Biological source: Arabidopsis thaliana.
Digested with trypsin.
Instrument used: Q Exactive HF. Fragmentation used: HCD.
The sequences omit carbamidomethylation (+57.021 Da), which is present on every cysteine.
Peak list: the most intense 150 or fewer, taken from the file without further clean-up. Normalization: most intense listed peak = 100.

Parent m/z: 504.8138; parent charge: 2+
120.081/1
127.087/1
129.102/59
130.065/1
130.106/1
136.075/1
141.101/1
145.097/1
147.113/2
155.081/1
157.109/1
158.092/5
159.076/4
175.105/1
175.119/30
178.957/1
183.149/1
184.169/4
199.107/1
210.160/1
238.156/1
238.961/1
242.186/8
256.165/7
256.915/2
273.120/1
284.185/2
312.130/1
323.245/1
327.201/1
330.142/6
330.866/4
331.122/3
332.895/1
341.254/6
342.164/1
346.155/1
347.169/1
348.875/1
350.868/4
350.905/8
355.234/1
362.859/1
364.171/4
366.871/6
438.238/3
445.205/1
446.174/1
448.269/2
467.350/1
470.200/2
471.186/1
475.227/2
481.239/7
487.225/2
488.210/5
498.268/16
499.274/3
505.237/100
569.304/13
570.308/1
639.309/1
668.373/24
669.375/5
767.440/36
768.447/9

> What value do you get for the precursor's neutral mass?
1007.613 Da [(m/z − 1.00728) × 2].

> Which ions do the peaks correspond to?
157.109 = y1-H2O; 158.092 = y1-NH3; 175.119 = y1; 242.186 = b2; 323.245 = b3-H2O; 341.254 = b3; 448.269 = y8²⁺; 481.239 = y4-NH3; 498.268 = y4; 499.274 = y4+i; 569.304 = y5; 570.308 = y5+i; 668.373 = y6; 669.375 = y6+i; 767.440 = y7; 768.447 = y7+i

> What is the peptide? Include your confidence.
- IKVVAPPER (near certain, 99%)

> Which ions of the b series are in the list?
b2 and b3.